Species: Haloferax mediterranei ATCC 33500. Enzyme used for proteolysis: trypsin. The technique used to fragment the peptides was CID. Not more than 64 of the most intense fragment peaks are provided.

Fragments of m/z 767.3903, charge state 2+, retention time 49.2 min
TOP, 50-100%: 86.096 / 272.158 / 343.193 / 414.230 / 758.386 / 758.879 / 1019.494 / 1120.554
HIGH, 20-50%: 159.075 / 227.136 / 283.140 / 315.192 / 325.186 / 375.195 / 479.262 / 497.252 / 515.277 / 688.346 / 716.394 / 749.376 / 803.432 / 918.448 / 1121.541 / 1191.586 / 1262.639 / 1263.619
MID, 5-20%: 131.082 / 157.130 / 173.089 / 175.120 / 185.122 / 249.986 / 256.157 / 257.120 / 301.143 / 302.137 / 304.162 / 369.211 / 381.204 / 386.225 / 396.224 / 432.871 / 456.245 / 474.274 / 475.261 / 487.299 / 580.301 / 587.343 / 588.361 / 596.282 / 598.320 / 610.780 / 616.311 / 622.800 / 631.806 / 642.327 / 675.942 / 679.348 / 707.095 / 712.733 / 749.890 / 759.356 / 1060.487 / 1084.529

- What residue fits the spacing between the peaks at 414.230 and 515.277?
  That is a gap of 101.047, so it matches threonine (T) (residue mass 101.048).

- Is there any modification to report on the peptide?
  Nope.

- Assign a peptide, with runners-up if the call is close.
  SALAATTDSELVAER (99%)

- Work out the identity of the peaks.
  immonium L/I	86.096
a2	131.082
b2	159.075
y1	175.120
b3	272.158
y2	304.162
b4-H2O	325.186
b4	343.193
y3	375.195
b5-H2O	396.224
b5	414.230
y4-H2O	456.245
y4	474.274
b6	515.277
y5	587.343
y11++	596.282
b7-H2O	598.320
y12-H2O++	622.800
y12++	631.806
y13-H2O++	679.348
y13++	688.346
y6	716.394
parent-H2O++	758.386
parent-NH3++	758.879
y7	803.432
y8	918.448
y9	1019.494
y10	1120.554
y11	1191.586
y12	1262.639

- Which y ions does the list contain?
  y1, y2, y3, y4, y5, y6, y7, y8, y9, y10, y11, y12 and y13.

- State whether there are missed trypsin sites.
  It has none.

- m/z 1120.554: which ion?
  m/z 1120.554 is y10: the last 10 residues (TTDSELVAER), charge 1+.

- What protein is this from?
  Large ribosomal subunit protein uL4 (rpl4LP, I3R7Q8), residues 113 to 127.